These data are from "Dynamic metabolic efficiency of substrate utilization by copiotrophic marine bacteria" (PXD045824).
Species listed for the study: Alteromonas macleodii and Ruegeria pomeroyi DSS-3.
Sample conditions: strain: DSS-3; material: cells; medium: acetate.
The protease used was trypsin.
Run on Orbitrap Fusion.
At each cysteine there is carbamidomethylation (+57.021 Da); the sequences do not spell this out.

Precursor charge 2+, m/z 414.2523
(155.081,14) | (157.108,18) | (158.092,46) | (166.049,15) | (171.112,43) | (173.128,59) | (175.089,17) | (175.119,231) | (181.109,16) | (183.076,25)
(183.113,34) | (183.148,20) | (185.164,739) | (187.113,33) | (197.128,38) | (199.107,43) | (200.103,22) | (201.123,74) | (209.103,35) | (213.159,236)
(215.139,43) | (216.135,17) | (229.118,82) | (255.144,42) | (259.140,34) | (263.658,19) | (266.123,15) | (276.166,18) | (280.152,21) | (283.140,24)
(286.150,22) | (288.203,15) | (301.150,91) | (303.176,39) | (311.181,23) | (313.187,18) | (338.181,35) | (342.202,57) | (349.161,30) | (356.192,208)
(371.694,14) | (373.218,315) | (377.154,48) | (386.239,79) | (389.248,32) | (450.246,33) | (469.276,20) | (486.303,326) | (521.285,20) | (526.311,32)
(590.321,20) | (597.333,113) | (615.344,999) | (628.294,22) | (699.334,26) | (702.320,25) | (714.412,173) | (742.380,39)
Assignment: LVELPTR (99%)
Modified residues: none
Formula: C37H66N10O11
Error: -1.5 ppm
Matched intensity: 76%
Cleavages seen: 6 of 6
Neutral mass: 826.490 Da
Matched peaks: 615.344: y5, 185.164: a2, 486.303: y4, 373.218: y3, 213.159: b2, 175.119: y1, 356.192: y3-NH3, 714.412: y6, 597.333: y5-H2O, 229.118: int. VE, 201.123: int. VE-CO, 342.202: b3, 158.092: y1-NH3, 199.107: int. PT, 171.112: int. PT-CO, 259.140: y2-NH3, 469.276: y4-NH3, 157.108: y1-H2O, 276.166: y2